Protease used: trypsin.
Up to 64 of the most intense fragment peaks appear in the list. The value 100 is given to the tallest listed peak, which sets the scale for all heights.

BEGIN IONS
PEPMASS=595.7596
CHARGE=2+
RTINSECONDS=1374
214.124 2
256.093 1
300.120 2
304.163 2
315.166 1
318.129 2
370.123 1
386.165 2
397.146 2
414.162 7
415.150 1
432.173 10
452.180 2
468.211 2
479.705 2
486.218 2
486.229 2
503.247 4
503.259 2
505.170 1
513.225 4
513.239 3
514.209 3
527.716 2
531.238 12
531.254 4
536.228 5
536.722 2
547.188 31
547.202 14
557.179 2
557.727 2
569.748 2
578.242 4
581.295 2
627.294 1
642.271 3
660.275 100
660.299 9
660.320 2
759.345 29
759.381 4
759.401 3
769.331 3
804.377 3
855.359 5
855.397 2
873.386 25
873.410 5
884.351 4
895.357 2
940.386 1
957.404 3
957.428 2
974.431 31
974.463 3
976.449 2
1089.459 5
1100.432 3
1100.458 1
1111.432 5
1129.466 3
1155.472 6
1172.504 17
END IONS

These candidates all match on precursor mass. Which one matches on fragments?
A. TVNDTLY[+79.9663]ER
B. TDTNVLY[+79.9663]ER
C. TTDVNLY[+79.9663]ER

Final answer: B, TDTNVLY[+79.9663]ER.

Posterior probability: 99%
What each peak is:
- 300.120: b3-H2O
- 304.163: y2
- 315.166: int(TNV)
- 318.129: b3
- 414.162: b4-H2O
- 415.150: b4-NH3
- 432.173: b4
- 503.247: a5
- 513.225: b5-H2O
- 514.209: b5-NH3
- 531.238: b5
- 536.228: y8-H2O^2
- 536.722: y8-NH3^2
- 547.188: y3
- 627.294: b6-NH3
- 642.271: y4-H2O
- 660.275: y4
- 759.345: y5
- 873.386: y6
- 957.404: y7-NH3
- 974.431: y7
- 1089.459: y8